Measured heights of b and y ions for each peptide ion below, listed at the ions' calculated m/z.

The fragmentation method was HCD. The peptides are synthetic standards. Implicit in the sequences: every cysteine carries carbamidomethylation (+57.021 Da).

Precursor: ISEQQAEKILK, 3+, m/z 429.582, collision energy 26
(1027.542,4) b9
(957.573,4) y8
(914.458,5) b8
(829.514,8) y7
(701.456,8) y6
(630.419,4) y5
(587.327,100) y10++
(543.811,11) y9++
(501.376,3) y4
(479.290,8) y8++
(373.281,2) y3
(260.197,5) y2
(201.123,7) b2
(147.113,8) y1

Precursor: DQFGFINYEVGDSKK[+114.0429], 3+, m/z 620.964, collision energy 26
(1266.632,2) y10
(1153.548,13) y9
(1114.484,11) b9
(1039.505,11) y8
(985.441,11) b8
(876.442,28) y7
(822.378,20) b7
(809.399,49) y13++
(747.400,62) y6
(735.865,22) y12++
(708.335,11) b6
(707.354,8) y11++
(648.331,100) y5
(633.820,7) y10++
(595.251,14) b5
(591.310,19) y4
(577.278,5) y9++
(520.256,7) y8++
(476.283,18) y3
(448.183,6) b4
(438.725,1) y7++
(391.161,8) b3
(389.251,3) y2
(374.203,12) y6++
(324.669,1) y5++
(296.158,1) y4++
(261.156,9) y1
(244.093,62) b2
(238.645,1) y3++

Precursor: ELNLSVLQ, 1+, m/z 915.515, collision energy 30
(769.445,12) b7
(656.361,18) b6
(557.293,16) b5
(470.261,29) b4
(357.177,100) b3
(260.160,32) y2
(243.134,20) b2
(147.076,54) y1

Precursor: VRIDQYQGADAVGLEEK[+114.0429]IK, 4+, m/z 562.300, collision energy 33
(1343.717,3) y12
(1217.591,3) b11
(1215.658,4) y10
(1146.554,3) b10
(1100.631,3) y9
(1029.594,21) y8
(960.490,5) b8
(930.525,98) y7
(903.468,7) b7
(873.504,14) y6
(775.410,37) b6
(760.420,43) y5
(736.391,3) y13++
(672.362,5) y12++
(631.377,24) y4
(612.346,100) b5
(573.781,6) b10++
(550.819,2) y9++
(515.301,7) y8++
(502.335,13) y3
(484.288,35) b4
(480.749,4) b8++
(465.766,2) y7++
(452.238,2) b7++
(437.256,3) y6++
(388.208,8) b6++
(369.261,2) b3
(306.677,7) b5++
(260.197,5) y2
(256.177,4) b2
(242.648,2) b4++
(147.113,9) y1

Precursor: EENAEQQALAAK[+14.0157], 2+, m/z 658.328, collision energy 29
(1057.564,46) y10
(943.521,44) y9
(900.369,1) b8
(872.484,100) y8
(743.441,99) y7
(701.274,1) b6
(615.382,52) y6
(573.215,4) b5
(529.285,10) y10++
(487.324,39) y5
(472.264,3) y9++
(444.173,11) b4
(436.745,1) y8++
(416.287,21) y4
(373.135,15) b3
(372.224,3) y7++
(303.203,41) y3
(259.092,19) b2
(232.166,22) y2
(161.128,13) y1

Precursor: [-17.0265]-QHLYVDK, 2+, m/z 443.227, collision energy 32
(739.341,3) b6
(637.356,13) y5
(624.314,3) b5
(525.246,20) b4
(524.271,23) y4
(387.711,3) y6++
(362.182,51) b3
(361.208,21) y3
(262.140,45) y2
(249.098,100) b2
(147.113,24) y1

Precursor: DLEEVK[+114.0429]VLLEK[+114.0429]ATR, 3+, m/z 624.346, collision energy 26
(1153.646,4) b9
(1043.621,7) y8
(1040.562,13) b8
(944.552,11) y7
(927.478,14) b7
(831.468,29) y6
(828.410,5) b6
(821.960,100) y12++
(762.917,2) b11++
(757.438,42) y11++
(718.384,29) y5
(692.917,33) y10++
(643.383,39) y9++
(589.342,17) y4
(586.272,6) b5
(577.327,3) b9++
(522.314,5) y8++
(520.785,4) b8++
(487.203,14) b4
(472.780,15) y7++
(416.238,23) y6++
(359.696,6) y5++
(358.161,17) b3
(347.204,12) y3
(295.174,4) y4++
(276.167,9) y2
(229.118,38) b2
(175.119,5) y1

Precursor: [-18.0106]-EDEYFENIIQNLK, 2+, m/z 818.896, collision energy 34
(1281.684,2) y10
(1118.620,37) y9
(1022.410,20) b8
(971.552,59) y8
(909.326,3) b7
(842.509,63) y7
(795.283,9) b6
(728.466,27) y6
(666.241,29) b5
(615.382,100) y5
(519.172,100) b4
(502.298,69) y4
(486.280,6) y8++
(374.240,69) y3
(356.109,94) b3
(260.197,25) y2
(227.066,26) b2
(147.113,30) y1

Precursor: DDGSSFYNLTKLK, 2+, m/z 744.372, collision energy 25
(1341.632,15) b12
(1257.684,10) y11
(1228.548,3) b11
(1200.662,8) y10
(1113.630,44) y9
(1100.453,5) b10
(1026.598,35) y8
(999.405,8) b9
(886.321,3) b8
(879.530,51) y7
(772.278,3) b7
(716.466,27) y6
(686.859,40) y12++
(629.346,100) y11++
(609.215,7) b6
(602.424,10) y5
(600.835,17) y10++
(557.319,20) y9++
(513.803,3) y8++
(489.340,17) y4
(462.147,3) b5
(388.292,13) y3
(375.115,14) b4
(288.083,16) b3
(260.197,18) y2
(231.061,17) b2
(147.113,16) y1